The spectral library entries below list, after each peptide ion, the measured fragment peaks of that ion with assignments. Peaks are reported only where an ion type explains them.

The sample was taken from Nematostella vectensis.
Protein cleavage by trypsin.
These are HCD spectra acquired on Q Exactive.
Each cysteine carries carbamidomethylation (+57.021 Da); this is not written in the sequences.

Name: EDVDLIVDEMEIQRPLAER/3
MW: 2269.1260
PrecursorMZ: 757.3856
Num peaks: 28
175.119 15 y1
187.108 6 DV-CO internal
201.124 8 DL-CO internal
215.103 6 DV internal
217.082 5 a2
227.066 7 b2-H2O
229.117 7 DL internal
245.077 18 b2
326.136 10 b3-H2O
330.130 3 DVD internal
342.203 4 DLI internal
344.144 4 b3
441.162 30 b4-H2O
459.170 7 b4
491.793 4 y8²⁺
544.263 5 a5
554.245 11 b5-H2O
572.255 9 b5
585.337 5 y5
621.834 12 y10²⁺
686.355 27 y11²⁺
743.869 31 y12²⁺
793.403 100 y13²⁺
849.945 79 y14²⁺
852.467 4 y7-NH3
906.486 25 y15²⁺
963.999 36 y16²⁺
1013.536 10 y17²⁺
Confidence: 99%

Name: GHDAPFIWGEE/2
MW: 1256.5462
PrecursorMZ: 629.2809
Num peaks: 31
102.055 24 immonium E
110.072 11 immonium H
120.081 15 immonium F
130.050 19 y1-H2O
148.060 100 y1
159.077 22 DA-CO internal
159.092 83 immonium W
187.072 60 DA internal
195.088 11 b2
244.108 18 WG internal
245.128 8 PF internal
253.094 3 HD internal
259.093 54 y2-H2O
277.103 12 y2
300.171 3 IW internal
310.115 18 b3
316.114 11 y3-H2O
334.122 16 y3
353.156 3 a4
358.211 8 PFI internal
373.151 24 WGE internal
381.152 33 b4
491.233 8 b9²⁺
520.203 23 y4
597.277 3 a6
625.271 28 b6
710.363 17 a7
720.344 8 b7-H2O
738.356 67 b7
924.431 21 b8
981.453 9 b9
Confidence: 99%

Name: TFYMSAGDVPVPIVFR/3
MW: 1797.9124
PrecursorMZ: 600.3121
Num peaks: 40
129.066 1 AG internal
136.076 15 immonium Y
159.077 3 SA internal
169.134 32 VP-CO internal
175.119 10 y1
183.149 11 PI-CO internal
197.129 13 VP internal
211.143 8 PI internal
219.080 2 MS internal
221.128 24 a2
231.115 3 b2-H2O
244.093 2 AGD internal
249.123 16 b2
267.117 4 YM-CO internal
295.111 3 YM internal
305.161 3 y2-NH3
310.213 5 VPI internal
311.138 3 FY internal
316.200 28 y5²⁺
322.187 4 y2
331.124 8 SAGD internal
382.141 1 YMS internal
394.177 1 b3-H2O
404.230 1 y3-NH3
412.186 20 b3
414.259 1 y7²⁺
421.255 15 y3
534.338 10 y4
543.224 4 b4
614.366 4 y5-NH3
631.392 100 y5
683.290 3 b6-H2O
701.301 2 b6
730.462 6 y6
827.513 60 y7
855.332 4 b8-H2O
873.345 8 b8
926.585 1 y8
954.406 1 b9-H2O
972.406 3 b9
Confidence: 99%

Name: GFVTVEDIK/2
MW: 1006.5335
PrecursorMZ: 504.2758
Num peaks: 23
72.081 69 immonium V
74.061 24 immonium T
84.045 16 immonium E-H2O
84.081 19 immonium K-NH3
86.097 100 immonium L/I
102.055 6 immonium E
120.081 41 immonium F
129.102 35 y1-H2O
130.086 4 y1-NH3
147.113 10 y1
173.129 13 VT-CO internal
177.102 59 a2
183.112 4 VT-H2O internal
201.123 15 VT internal
205.097 35 b2
260.197 15 y2
304.164 3 b3
375.225 5 y3
445.191 7 TVED internal
486.270 16 b5-H2O
603.337 8 y5
704.382 25 y6
803.452 12 y7
Confidence: 99%